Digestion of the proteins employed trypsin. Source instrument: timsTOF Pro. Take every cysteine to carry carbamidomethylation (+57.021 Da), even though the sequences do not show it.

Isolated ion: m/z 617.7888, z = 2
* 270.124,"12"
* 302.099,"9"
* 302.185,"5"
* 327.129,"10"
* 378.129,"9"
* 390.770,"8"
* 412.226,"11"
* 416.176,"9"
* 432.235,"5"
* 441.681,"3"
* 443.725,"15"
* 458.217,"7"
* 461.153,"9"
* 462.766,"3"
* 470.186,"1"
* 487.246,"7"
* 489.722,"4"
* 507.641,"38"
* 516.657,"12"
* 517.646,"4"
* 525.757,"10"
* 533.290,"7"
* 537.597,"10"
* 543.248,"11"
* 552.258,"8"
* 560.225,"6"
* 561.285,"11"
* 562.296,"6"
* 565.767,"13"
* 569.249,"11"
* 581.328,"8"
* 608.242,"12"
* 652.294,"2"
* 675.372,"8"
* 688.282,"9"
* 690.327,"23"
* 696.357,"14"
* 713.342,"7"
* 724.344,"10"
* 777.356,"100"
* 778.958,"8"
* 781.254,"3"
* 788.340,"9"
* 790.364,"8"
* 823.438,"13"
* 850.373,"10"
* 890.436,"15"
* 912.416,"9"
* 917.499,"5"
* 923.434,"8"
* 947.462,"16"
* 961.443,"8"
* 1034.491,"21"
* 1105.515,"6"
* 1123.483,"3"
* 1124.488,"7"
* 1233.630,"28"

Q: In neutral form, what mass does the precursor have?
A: That works out to 1233.563 Da: (m/z − 1.00728) × 2.

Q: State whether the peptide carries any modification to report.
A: No, none to report.

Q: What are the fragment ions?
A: y4 = 432.235 | y5 = 561.285 | y6 = 690.327 | y7 = 777.356 | y8 = 890.436 | y9 = 947.462 | y10 = 1034.491 | y11 = 1105.515 | b5 = 458.217 | b4-H2O = 327.129

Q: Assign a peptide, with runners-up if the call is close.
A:
- EASGISEEDVAK [firm]